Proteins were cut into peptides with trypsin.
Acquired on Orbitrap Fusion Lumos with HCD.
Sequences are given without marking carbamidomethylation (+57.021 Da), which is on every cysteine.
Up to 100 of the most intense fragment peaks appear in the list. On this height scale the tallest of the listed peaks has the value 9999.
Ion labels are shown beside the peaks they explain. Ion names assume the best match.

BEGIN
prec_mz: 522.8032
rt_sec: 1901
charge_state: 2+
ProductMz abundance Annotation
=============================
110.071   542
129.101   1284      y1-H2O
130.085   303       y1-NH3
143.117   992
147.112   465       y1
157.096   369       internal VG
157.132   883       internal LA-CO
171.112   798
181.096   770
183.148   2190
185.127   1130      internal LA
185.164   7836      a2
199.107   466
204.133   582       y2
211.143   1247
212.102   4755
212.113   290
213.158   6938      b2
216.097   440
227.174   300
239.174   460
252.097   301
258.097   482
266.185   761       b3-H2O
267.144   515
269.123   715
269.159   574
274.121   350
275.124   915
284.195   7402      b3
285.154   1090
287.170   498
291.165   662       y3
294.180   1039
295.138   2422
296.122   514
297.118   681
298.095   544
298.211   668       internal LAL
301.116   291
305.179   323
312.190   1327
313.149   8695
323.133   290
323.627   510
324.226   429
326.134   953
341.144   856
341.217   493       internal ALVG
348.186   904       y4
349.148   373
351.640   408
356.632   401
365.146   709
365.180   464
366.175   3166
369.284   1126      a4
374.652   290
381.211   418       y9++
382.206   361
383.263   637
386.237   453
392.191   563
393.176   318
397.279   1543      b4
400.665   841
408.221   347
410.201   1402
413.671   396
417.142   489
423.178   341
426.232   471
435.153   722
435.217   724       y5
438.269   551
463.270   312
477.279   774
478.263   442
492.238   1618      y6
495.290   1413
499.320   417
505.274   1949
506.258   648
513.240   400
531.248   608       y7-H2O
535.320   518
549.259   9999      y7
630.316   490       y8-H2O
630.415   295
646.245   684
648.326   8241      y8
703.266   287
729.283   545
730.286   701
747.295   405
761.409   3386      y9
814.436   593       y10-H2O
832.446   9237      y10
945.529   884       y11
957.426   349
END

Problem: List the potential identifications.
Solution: VLALVGGSGSGK [99%]

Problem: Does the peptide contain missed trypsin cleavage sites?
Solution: None present.

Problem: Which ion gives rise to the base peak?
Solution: Ion y7 is the peak at m/z 549.259: the last 7 residues (GGSGSGK), charge 1+.

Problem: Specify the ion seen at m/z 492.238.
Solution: That's y6 at m/z 492.238, in other words the last 6 residues (GSGSGK), charge 1+.

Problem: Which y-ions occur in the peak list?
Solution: y1, y2, y3, y4, y5, y6, y7, y8, y9, y10 and y11.